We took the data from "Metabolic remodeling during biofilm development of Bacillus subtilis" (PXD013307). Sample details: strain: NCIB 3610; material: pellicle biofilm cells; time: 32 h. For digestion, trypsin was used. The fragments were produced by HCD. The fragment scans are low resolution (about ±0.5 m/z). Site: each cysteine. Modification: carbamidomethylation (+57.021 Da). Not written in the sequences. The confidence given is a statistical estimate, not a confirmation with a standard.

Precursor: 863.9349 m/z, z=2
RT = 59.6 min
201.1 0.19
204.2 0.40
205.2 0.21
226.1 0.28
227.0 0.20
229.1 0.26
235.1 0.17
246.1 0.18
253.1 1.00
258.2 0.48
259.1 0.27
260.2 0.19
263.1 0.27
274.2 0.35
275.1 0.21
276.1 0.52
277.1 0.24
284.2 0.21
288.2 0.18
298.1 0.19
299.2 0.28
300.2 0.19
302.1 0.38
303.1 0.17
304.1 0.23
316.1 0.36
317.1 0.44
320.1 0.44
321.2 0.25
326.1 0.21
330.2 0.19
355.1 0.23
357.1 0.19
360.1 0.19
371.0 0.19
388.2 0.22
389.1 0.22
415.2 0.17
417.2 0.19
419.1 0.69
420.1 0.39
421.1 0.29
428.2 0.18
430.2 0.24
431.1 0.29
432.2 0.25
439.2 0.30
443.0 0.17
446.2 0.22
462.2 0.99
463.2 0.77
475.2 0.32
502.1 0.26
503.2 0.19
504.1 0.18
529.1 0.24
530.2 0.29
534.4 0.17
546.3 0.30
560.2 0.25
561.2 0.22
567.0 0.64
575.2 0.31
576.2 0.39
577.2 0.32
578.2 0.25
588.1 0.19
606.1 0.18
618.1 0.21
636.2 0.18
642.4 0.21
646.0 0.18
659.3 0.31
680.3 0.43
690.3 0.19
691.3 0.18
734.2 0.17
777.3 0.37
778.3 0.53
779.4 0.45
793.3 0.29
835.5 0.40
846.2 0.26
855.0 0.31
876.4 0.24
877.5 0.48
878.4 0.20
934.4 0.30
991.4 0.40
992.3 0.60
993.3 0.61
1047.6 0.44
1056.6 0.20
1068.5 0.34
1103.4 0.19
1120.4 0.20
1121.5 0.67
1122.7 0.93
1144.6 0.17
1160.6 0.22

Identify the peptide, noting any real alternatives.
HDWQIICDLASALGK
Est. probability: 99%

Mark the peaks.
204.2: y2, 317.1: y3, 388.2: y4, 475.2: y5, 546.3: y6, 659.3: y7, 330.2: y7++, 934.4: y9, 1047.6: y10, 1160.6: y11, 253.1: b2, 439.2: b3, 567.0: b4, 680.3: b5, 793.3: b6, 1068.5: b8, 299.2: y3-H2O, 235.1: b2-H2O, 855.0: parent-H2O++

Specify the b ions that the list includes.
b2, b3, b4, b5, b6 and b8.

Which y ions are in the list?
y2, y3, y4, y5, y6, y7, y9, y10 and y11.

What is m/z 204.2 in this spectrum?
The m/z 204.2 peak is y2, meaning the last 2 residues (GK), charge 1+.

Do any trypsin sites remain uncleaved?
No missed cleavages.